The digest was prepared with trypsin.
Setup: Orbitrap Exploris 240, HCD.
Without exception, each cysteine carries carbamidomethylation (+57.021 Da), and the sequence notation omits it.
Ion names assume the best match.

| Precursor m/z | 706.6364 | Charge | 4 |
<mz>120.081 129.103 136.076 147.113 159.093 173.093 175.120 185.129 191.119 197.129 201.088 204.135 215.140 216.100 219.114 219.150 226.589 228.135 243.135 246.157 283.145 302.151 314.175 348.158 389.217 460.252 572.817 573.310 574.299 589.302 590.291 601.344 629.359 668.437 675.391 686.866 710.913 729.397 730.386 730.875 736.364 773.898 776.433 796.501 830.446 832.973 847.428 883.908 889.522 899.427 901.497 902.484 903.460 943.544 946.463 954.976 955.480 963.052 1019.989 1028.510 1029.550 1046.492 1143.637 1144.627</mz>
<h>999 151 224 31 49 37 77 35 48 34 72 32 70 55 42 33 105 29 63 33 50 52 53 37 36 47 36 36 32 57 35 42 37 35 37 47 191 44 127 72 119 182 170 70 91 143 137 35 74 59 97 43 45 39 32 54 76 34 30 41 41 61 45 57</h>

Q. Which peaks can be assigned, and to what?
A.
* 120.081 = imm. F
* 129.103 = y1-H2O
* 136.076 = imm. Y
* 147.113 = y1
* 173.093 = int(AE-CO)
* 185.129 = b2
* 201.088 = int(AE)
* 204.135 = y2
* 215.140 = int(EI-CO)
* 243.135 = int(EI)
* 314.175 = b3
* 348.158 = int(FEA)
* 389.217 = y4
* 460.252 = y5
* 589.302 = y6
* 675.391 = b12^2
* 710.913 = b13^2
* 736.364 = y7
* 776.433 = b14^2
* 832.973 = b15^2
* 889.522 = b16^2
* 899.427 = y8
* 963.052 = b17^2
* 1046.492 = y9

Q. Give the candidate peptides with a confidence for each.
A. LAEIKHSRLAMVAMLIFYFEAGQGK
Match probability: 0.99

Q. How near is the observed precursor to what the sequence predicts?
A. Calculated m/z 706.6317 implies an error of +6.7 ppm.

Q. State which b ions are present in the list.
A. b2, b3, b12, b13, b14, b15, b16 and b17.